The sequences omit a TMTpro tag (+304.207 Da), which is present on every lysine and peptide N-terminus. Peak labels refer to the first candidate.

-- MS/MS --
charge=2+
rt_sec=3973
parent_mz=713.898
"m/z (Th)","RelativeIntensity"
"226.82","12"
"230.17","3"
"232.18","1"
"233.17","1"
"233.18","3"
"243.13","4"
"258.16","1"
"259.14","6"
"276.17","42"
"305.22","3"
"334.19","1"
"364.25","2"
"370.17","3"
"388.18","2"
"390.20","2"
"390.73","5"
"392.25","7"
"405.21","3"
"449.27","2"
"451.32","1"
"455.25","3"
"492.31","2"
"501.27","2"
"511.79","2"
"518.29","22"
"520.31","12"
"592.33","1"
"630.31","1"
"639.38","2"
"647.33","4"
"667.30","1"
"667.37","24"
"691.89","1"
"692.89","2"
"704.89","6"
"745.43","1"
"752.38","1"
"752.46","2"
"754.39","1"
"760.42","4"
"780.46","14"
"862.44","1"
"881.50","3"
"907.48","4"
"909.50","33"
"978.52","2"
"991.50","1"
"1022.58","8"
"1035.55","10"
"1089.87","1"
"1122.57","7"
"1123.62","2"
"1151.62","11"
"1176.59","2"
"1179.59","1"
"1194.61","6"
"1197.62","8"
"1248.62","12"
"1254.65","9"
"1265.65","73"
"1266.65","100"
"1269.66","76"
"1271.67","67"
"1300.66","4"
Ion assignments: 276.17 is y2, 405.21 is y3, 518.29 is y4, 647.33 is y5, 760.42 is y6, 907.48 is y7, 978.52 is y8, 1035.55 is y9, 392.25 is b1, 449.27 is b2, 520.31 is b3, 667.37 is b4, 780.46 is b5, 909.50 is b6, 1022.58 is b7, 1151.62 is b8, 258.16 is y2-H2O, 259.14 is y2-NH3, 388.18 is y3-NH3, 501.27 is y4-NH3, 630.31 is y5-NH3, 364.25 is a1, 492.31 is a3, 639.38 is a4, 752.46 is a5, 881.50 is a6, 1123.62 is a8, 704.89 is precursor-H2O²⁺, 390.20 is FLE internal, 305.22 is intact tag
Best match: SGAFLEIETR
Conf.: secure, 99%
PTMs: only the fixed ones
Formula: C57[13C]7H104N14[15N]2O20
Calculated mass: 1425.7788 Da
Matched intensity: 36%
Backbone bonds with an ion: 8 of 9
Protein: Uncharacterized protein (Bd2391, Q6MKJ7)

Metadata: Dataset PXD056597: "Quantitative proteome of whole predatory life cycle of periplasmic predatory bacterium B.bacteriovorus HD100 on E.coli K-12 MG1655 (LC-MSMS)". organism=Bdellovibrio bacteriovorus HD100. Experimental condition: strain: HD100 and K-12 MG1655; material: cell pellet; genotype: wild type; medium: Ca/HEPES buffer. The sample was digested using trypsin. These spectra were measured on Orbitrap Fusion Lumos.